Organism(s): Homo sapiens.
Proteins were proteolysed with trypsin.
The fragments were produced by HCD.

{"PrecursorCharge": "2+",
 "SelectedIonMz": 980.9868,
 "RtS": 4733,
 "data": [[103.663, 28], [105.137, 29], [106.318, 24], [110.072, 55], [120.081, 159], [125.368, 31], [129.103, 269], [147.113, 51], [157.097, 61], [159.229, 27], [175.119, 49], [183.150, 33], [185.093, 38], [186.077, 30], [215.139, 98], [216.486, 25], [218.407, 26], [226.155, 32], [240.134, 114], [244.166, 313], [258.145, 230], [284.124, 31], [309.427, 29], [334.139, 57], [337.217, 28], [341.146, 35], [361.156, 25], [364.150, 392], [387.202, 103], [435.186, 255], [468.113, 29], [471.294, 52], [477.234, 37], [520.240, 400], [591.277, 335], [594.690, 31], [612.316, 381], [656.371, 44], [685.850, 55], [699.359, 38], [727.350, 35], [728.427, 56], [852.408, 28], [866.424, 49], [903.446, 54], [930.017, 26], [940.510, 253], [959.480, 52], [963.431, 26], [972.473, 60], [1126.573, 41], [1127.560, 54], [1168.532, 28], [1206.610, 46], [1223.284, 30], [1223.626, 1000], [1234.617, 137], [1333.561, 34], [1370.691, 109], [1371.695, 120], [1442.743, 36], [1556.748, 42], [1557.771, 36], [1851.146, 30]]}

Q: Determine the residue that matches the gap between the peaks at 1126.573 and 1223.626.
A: For a gap of 97.053, the match is proline (P), with residue mass 97.053.

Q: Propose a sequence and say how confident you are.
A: [+43.0058]-ITFDAFPGEPDKELNPK
Reliability: 0.99
Competing matches: n/a

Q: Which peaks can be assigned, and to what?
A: {"147.11": "y1", "244.17": "y2", "471.29": "y4", "728.43": "y6", "940.51": "y8", "1126.57": "y10", "1223.63": "y11", "612.32": "y11^2+", "1370.69": "y12", "685.85": "y12^2+", "1556.75": "y14", "157.10": "b1", "258.15": "b2", "520.24": "b4", "591.28": "b5", "226.16": "y2-H2O", "1206.61": "y11-NH3", "240.13": "b2-H2O", "387.20": "b3-H2O", "129.10": "a1", "972.47": "precursor-NH3^2+", "284.12": "internal PGE", "334.14": "internal FDA", "364.15": "internal TFD", "435.19": "internal TFDA", "120.08": "F immonium", "1371.70": "y12 13C"}